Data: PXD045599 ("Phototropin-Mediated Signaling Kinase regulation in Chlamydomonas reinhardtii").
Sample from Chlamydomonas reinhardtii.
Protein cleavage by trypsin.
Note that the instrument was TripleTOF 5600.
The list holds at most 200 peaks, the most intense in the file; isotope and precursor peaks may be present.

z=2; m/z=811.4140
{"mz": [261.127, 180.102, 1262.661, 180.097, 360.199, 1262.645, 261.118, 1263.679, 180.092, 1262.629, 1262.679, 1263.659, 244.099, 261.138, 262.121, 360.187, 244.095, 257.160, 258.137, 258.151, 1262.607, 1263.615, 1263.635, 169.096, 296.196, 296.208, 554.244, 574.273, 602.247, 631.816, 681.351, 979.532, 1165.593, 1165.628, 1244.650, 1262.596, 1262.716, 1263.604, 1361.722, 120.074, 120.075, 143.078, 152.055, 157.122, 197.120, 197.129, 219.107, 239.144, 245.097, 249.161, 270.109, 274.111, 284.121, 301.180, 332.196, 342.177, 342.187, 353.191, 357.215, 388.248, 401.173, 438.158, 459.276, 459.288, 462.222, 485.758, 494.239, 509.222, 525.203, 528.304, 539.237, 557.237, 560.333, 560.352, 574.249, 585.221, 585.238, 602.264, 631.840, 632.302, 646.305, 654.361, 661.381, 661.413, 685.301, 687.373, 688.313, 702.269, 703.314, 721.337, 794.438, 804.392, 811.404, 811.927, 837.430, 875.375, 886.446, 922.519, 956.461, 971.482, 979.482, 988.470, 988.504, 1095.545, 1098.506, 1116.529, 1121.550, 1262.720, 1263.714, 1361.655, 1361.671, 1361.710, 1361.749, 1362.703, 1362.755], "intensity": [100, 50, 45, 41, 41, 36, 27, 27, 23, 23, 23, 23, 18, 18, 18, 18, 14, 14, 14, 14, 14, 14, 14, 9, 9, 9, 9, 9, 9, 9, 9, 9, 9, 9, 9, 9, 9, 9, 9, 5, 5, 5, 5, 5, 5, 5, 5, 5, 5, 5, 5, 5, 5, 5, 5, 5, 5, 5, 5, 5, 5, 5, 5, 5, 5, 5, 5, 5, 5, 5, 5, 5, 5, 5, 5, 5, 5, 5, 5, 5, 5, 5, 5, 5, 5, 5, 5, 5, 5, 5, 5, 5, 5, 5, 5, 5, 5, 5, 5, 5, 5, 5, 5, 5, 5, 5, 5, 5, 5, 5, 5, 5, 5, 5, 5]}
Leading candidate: LM(+15.99)VPADGNFTTAIQK [very strong]
PTMs: oxidation on M2 | Molecular formula: C71H116N18O23S | Calculated monoisotopic mass: 1620.8181 Da | Precursor mass error: -2.9 ppm | Explained intensity: 26% | Backbone bonds with an ion: 8 of 14 | Observed mass: 1620.813 Da
Peak annotations: b2 at 261.13; b3 at 360.20; y12 at 1262.65; y2-H2O at 257.16; b3-CH4SO at 296.20; y12^2 at 631.82; y13^2 at 681.35; y9 at 979.53; y11 at 1165.59; y12-H2O at 1244.65; y13 at 1361.72; b2-CH4SO at 197.13; internal PAD at 284.12; a3 at 332.20; b3-H2O at 342.19; y3 at 388.25; y4 at 459.29; y5 at 560.33; y6 at 661.38